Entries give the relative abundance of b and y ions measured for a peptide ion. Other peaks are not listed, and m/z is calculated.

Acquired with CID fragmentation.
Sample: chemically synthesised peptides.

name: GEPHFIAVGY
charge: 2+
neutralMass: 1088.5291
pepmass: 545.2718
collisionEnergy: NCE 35
mz: [182.081, 187.071, 239.103, 338.171, 409.208, 421.183, 426.224, 452.240, 454.735, 516.761, 522.292, 568.251, 669.361, 681.336, 752.373, 851.441, 903.472, 908.462]
intensity: [14, 2, 41, 10, 9, 3, 4, 9, 10, 4, 9, 5, 2, 17, 32, 100, 8, 24]
assignment: ["y1", "b2", "y2", "y3", "y4", "b4", "b8++", "y8++", "b9++", "y9++", "y5", "b5", "y6", "b6", "b7", "b8", "y8", "b9"]

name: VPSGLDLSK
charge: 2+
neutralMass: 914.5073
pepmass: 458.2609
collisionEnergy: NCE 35
mz: [197.128, 234.145, 284.160, 347.229, 360.200, 408.727, 462.256, 569.293, 575.340, 632.361, 719.393, 769.409, 816.446]
intensity: [10, 1, 1, 8, 4, 100, 2, 5, 2, 6, 35, 1, 13]
assignment: ["b2", "y2", "b3", "y3", "y7++", "y8++", "y4", "b6", "y5", "y6", "y7", "b8", "y8"]

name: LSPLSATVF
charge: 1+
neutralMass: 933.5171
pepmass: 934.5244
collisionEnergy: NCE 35
mz: [298.176, 411.260, 498.292, 524.271, 569.329, 670.377, 734.408, 769.445]
intensity: [2, 2, 2, 3, 24, 17, 45, 100]
assignment: ["b3", "b4", "b5", "y5", "b6", "b7", "y7", "b8"]

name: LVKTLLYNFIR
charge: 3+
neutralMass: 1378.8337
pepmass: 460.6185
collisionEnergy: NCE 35
mz: [175.119, 213.160, 218.139, 275.161, 278.197, 288.203, 334.739, 341.255, 356.692, 413.235, 416.271, 435.271, 442.302, 473.292, 520.300, 546.826, 549.314, 555.386, 584.348, 603.368, 633.882, 668.471, 712.378, 831.534, 945.577]
intensity: [5, 15, 4, 12, 4, 17, 20, 2, 21, 8, 34, 58, 15, 18, 3, 4, 66, 12, 100, 2, 12, 32, 19, 10, 3]
assignment: ["y1", "b2", "y3++", "y4++", "b5++", "y2", "b6++", "b3", "y5++", "y6++", "b7++", "y3", "b4", "b8++", "y8++", "b9++", "y4", "b5", "y9++", "b10++", "y10++", "b6", "y5", "b7", "b8"]

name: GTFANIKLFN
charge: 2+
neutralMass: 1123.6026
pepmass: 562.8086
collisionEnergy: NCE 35
mz: [280.129, 306.145, 374.721, 377.182, 393.213, 483.774, 491.225, 496.782, 521.308, 534.298, 604.309, 634.392, 732.404, 748.435, 819.472, 845.488, 966.541, 992.556]
intensity: [22, 10, 2, 28, 16, 81, 13, 31, 89, 24, 28, 35, 11, 70, 41, 37, 13, 100]
assignment: ["y2", "b3", "y6++", "b4", "y3", "y8++", "b5", "b9++", "y4", "y9++", "b6", "y5", "b7", "y6", "y7", "b8", "y8", "b9"]

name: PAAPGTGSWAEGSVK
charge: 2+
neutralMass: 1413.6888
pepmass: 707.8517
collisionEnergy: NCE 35
mz: [240.134, 337.187, 390.235, 495.256, 519.277, 588.288, 590.314, 623.807, 639.310, 776.394, 825.389, 863.426, 896.426, 920.447, 1021.495, 1025.469, 1078.516, 1175.569, 1246.606, 1268.591, 1317.643]
intensity: [17, 1, 5, 2, 3, 82, 5, 66, 1, 4, 1, 5, 1, 14, 5, 4, 8, 100, 10, 2, 2]
assignment: ["b3", "b4", "y4", "b6", "y5", "y12++", "y6", "y13++", "b8", "y7", "b9", "y8", "b10", "y9", "y10", "b11", "y11", "y12", "y13", "b14", "y14"]

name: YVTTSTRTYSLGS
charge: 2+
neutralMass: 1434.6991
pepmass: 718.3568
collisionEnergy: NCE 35
mz: [263.139, 276.155, 363.187, 364.187, 465.234, 526.251, 536.767, 552.266, 580.783, 587.291, 627.298, 636.825, 637.325, 653.314, 665.836, 783.400, 809.415, 884.447, 910.463, 971.479, 1072.527, 1073.526, 1160.558, 1173.575, 1273.642]
intensity: [14, 5, 18, 9, 5, 16, 2, 9, 16, 48, 20, 5, 100, 30, 73, 9, 25, 20, 25, 27, 20, 75, 48, 48, 20]
assignment: ["b2", "y3", "y4", "b3", "b4", "y5", "y10++", "b5", "b10++", "y11++", "y6", "y12++", "b11++", "b6", "b12++", "y7", "b7", "y8", "b8", "y9", "y10", "b9", "b10", "y11", "b11"]

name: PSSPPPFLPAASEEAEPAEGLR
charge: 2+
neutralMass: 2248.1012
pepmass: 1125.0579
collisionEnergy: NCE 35
mz: [642.357, 710.351, 771.400, 823.435, 842.437, 892.447, 940.973, 971.479, 989.499, 991.525, 1033.016, 1062.562, 1076.531, 1100.522, 1187.554, 1258.591, 1329.628, 1407.679, 1426.681, 1539.765, 1607.759, 1783.886, 1880.939]
intensity: [8, 1, 2, 7, 3, 3, 15, 2, 100, 3, 16, 2, 2, 1, 4, 3, 1, 1, 35, 4, 4, 4, 3]
assignment: ["y6", "b7", "y7", "b8", "y8", "y17++", "y18++", "y9", "y19++", "b10", "y20++", "b11", "y21++", "y10", "y11", "y12", "y13", "b14", "y14", "y15", "b16", "y17", "y18"]

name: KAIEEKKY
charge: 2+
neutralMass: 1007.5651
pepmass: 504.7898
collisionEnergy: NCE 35
mz: [182.081, 200.139, 310.176, 313.223, 350.205, 414.253, 438.271, 440.742, 442.266, 567.314, 571.309, 696.356, 699.404, 809.440, 827.499, 880.477]
intensity: [8, 2, 17, 3, 2, 100, 15, 10, 7, 7, 20, 10, 43, 17, 5, 25]
assignment: ["y1", "b2", "y2", "b3", "b6++", "b7++", "y3", "y7++", "b4", "y4", "b5", "y5", "b6", "y6", "b7", "y7"]